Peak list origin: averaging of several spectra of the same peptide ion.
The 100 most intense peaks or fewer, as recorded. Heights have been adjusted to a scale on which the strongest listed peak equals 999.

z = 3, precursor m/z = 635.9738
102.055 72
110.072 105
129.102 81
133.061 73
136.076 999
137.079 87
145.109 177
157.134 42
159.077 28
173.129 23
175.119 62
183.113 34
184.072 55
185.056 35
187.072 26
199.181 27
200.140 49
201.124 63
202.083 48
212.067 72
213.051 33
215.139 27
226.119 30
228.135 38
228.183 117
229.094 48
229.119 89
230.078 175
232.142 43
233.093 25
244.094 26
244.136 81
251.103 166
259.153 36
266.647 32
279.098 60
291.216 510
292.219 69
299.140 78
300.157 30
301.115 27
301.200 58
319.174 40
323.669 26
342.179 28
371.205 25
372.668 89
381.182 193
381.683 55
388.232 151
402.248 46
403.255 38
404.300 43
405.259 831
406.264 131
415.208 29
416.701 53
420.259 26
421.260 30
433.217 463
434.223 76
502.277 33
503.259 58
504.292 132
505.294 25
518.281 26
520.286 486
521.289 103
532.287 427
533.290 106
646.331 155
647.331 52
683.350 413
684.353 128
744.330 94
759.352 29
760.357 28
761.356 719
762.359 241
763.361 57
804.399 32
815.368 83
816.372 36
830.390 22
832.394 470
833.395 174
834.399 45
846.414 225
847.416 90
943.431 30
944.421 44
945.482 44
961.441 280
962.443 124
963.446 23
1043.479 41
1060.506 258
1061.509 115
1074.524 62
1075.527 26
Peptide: [iTRAQ4plex]-SSNVNDALDYYDNK[iTRAQ4plex]
Chance of being right: 99%
Lower-ranked matches: none close
Mods: an iTRAQ 4-plex tag on the N-terminus and an iTRAQ 4-plex tag on K14
Chemical formula: C76[13C]6H124N20[15N]2O30
Calculated monoisotopic mass: 1904.8996 Da
Explained intensity: 83%
Bond coverage: 13 of 13
Order not shown by the fragments: none
Assignments: 136.076 [imm(Y)]; 137.079 [imm(Y) iso1]; 145.109 [tag ion]; 159.077 [int DA-CO]; 184.072 [int SN-H2O]; 187.072 [int DA]; 201.124 [int LD-CO]; 202.083 [int SN]; 229.119 [int LD]; 230.078 [int ND]; 232.142 [b1]; 251.103 [int DY-CO]; 279.098 [int DY]; 291.216 [y1]; 292.219 [y1 iso1]; 300.157 [int DAL]; 301.115 [int NDA]; 319.174 [b2]; 342.179 [y4++]; 388.232 [y2-NH3]; 405.259 [y2]; 406.264 [y2 iso1]; 415.208 [b3-H2O]; 433.217 [b3]; 434.223 [b3 iso1]; 502.277 [y3-H2O]; 503.259 [y3-NH3]; 504.292 [a4]; 505.294 [a4 iso1]; 520.286 [y3]; 521.289 [y3 iso1]; 532.287 [b4]; 533.290 [b4 iso1]; 646.331 [b5]; 647.331 [b5 iso1]; 683.350 [y4]; 684.353 [y4 iso1]; 744.330 [b6-NH3]; 761.356 [b6]; 762.359 [b6 iso1]; 763.361 [b6 iso2]; 804.399 [a7]; 815.368 [b7-NH3]; 816.372 [b7-NH3 iso1]; 832.394 [b7]; 833.395 [b7 iso1]; 834.399 [b7 iso2]; 846.414 [y5]; 847.416 [y5 iso1]; 943.431 [y6-H2O]; 944.421 [y6-NH3]; 945.482 [b8]; 961.441 [y6]; 962.443 [y6 iso1]; 963.446 [y6 iso2]; 1043.479 [b9-NH3]; 1060.506 [b9]; 1061.509 [b9 iso1]; 1074.524 [y7]; 1075.527 [y7 iso1]

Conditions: Organism: Plasmodium falciparum. The spectra were recorded with HCD fragmentation.